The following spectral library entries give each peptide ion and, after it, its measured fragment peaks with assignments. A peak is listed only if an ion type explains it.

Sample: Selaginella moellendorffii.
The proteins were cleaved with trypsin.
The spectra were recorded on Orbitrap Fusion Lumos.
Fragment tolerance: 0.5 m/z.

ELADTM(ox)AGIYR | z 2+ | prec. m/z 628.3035
- (215.28 8) = a2
- (338.29 100) = y2
- (411.28 12) = b4-H2O
- (414.43 8) = y7 2+
- (451.39 19) = y3
- (471.86 15) = y8 2+
- (498.53 25) = y9-H2O 2+
- (507.51 52) = y9 2+
- (508.44 61) = y4
- (509.44 16) = y4 isotope
- (512.41 29) = b5-H2O
- (513.46 10) = b5-H2O isotope
- (579.48 78) = y5
- (580.47 15) = y5 isotope
- (619.69 99) = p-H2O 2+
- (659.43 24) = b6-H2O
- (677.45 13) = b6
- (726.52 50) = y6
- (727.52 15) = y6 isotope
- (730.53 33) = b7-H2O
- (731.44 12) = b7-H2O isotope
- (748.53 12) = b7
- (787.47 47) = b8-H2O
- (788.49 16) = b8-H2O isotope
- (827.62 58) = y7
- (828.54 16) = y7 isotope
- (900.61 78) = b9-H2O
- (901.57 27) = b9-H2O isotope
- (918.60 24) = b9
- (919.61 8) = b9 isotope
- (942.64 58) = y8
- (943.56 20) = y8 isotope
- (1013.65 66) = y9
- (1014.67 30) = y9 isotope
- (1063.65 17) = b10-H2O
- (1081.73 9) = b10
Probability: 0.99